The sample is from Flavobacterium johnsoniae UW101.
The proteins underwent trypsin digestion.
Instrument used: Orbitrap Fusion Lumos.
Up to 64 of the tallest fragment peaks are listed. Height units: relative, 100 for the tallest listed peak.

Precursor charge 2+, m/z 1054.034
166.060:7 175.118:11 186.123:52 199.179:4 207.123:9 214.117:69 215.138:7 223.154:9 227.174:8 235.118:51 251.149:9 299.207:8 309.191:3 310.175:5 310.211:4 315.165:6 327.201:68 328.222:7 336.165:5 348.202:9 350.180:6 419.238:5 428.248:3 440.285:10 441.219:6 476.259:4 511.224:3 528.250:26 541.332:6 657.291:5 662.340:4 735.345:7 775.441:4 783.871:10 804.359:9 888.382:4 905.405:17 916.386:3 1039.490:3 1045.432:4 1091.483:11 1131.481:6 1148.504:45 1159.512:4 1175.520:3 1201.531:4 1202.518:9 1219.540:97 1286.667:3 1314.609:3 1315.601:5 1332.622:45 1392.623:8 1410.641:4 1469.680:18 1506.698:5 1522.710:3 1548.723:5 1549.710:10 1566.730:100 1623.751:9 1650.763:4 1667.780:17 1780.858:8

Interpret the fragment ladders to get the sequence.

Neutral mass 2106.053 Da (precursor m/z 1054.034, 2+).

Reading the y ions from the C-terminus, with water plus a proton (19.018) as the start:
y1 175.118: +156.100 = R
y3 441.219: +266.101 = possibly E + H
y4 528.250: +87.031 = S
y5 657.291: +129.041 = E
y6 804.359: +147.068 = F
y7 905.405: +101.046 = T
y8 1091.483: +186.078 = W
y9 1148.504: +57.021 = G
y10 1219.540: +71.036 = A
y11 1332.622: +113.082 = L/I
y12 1469.680: +137.058 = H
y13 1566.730: +97.050 = P
y14 1667.780: +101.050 = T
y15 1780.858: +113.078 = L/I
Gap between the last y ion and the whole peptide (MH+): 326.20 = an unresolved gap

b series from the N-terminal end, starting value H+ (1.007):
b2 214.117: +213.110 = possibly G + R, or N + V
b3 327.201: +113.084 = L/I
b4 440.285: +113.084 = L/I
b5 541.332: +101.047 = T
b7 775.441: +234.109 = possibly A + Y, or F + S, or H + P

These singly charged ions give only part of the sequence: (213.110 Da)LLTPHLAGWTFES(266.101 Da)R. Any L could be I.

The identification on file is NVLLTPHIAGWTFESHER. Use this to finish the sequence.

213.110: NV, 213.111 by calculation
266.101: HE, 266.102 by calculation
Whole peptide: calculated 2106.065 Da, measured 2106.053.

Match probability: 0.99
Assignments: 175.118 -> y1+, 186.123 -> a2+, 199.179 -> internal LL-CO, 207.123 -> internal PH-CO, 214.117 -> b2+, 215.138 -> internal LT, 223.154 -> internal HI-CO, 227.174 -> internal LL, 235.118 -> internal PH, 251.149 -> internal HI, 299.207 -> a3+, 309.191 -> b3-H2O+, 310.175 -> b3-NH3+, 310.211 -> internal LLT-H2O, 327.201 -> b3+, 328.222 -> internal LLT, 336.165 -> internal TPH, 348.202 -> internal PHI, 419.238 -> internal PHIA, 440.285 -> b4+, 441.219 -> y3+, 476.259 -> internal PHIAG, 511.224 -> y4-NH3+, 528.250 -> y4+, 541.332 -> b5+, 657.291 -> y5+, 662.340 -> internal PHIAGW, 735.345 -> y12++, 775.441 -> b7+, 783.871 -> y13++, 804.359 -> y6+, 888.382 -> y7-NH3+, 905.405 -> y7+, 1091.483 -> y8+, 1131.481 -> y9-NH3+, 1148.504 -> y9+, 1201.531 -> y10-H2O+, 1202.518 -> y10-NH3+, 1219.540 -> y10+, 1314.609 -> y11-H2O+, 1315.601 -> y11-NH3+, 1332.622 -> y11+, 1469.680 -> y12+, 1548.723 -> y13-H2O+, 1549.710 -> y13-NH3+, 1566.730 -> y13+, 1650.763 -> y14-NH3+, 1667.780 -> y14+, 1780.858 -> y15+